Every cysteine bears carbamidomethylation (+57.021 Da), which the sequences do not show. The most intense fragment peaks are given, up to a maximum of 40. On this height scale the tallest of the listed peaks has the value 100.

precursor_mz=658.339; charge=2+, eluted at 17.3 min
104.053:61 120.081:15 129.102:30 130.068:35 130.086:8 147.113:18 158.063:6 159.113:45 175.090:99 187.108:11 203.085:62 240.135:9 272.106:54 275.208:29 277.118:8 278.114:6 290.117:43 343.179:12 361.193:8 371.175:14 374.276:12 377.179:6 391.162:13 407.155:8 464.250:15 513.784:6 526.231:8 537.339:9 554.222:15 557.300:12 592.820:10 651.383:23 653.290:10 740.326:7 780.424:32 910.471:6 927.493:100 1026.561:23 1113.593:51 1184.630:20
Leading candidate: MASVFENYVKK
Est. probability: 0.99
Elemental formula: C60H94N14O17S; Intensity explained: 90%; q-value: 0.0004; Source protein: Cell division control protein 53 (CDC53, Q12018); Residues: 328-338
Ions assigned: y1+ +K (147.11), y2+ +K (275.21), y3+ +V (374.28), y4+ +Y (537.34), y5+ +N (651.38), y6+ +E (780.42), y7+ +F (927.49), y7++ (464.25), y8+ +V (1026.56), y8++ (513.78), y9+ +S (1113.59), y9++ (557.30), y10+ +A (1184.63), y10++ (592.82), b2+ +MA (203.09), b3+ +S (290.12), y1-H2O+ (129.10), y1-NH3+ (130.09), y7-NH3+ (910.47), b3-H2O+ (272.11), b4-H2O+ (371.18), a2+ (175.09), internal SV-CO (159.11), internal SV (187.11), internal FE (277.12), internal NY (278.11), internal NYV (377.18), internal FEN (391.16), internal ENY (407.16), internal FENY (554.22), imm M (104.05), imm F (120.08)

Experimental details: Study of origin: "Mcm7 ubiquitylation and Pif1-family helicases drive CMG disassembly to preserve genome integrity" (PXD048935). Sample species: Saccharomyces cerevisiae. Conditions of this sample: strain: W303 background; material: cell extract immunoprecipitate; time: mid S-phase; extract: IgG immunoprecipitation, gel lane cut into 40 slices. Cleavage enzyme: trypsin. Data were collected on Orbitrap Exploris 480.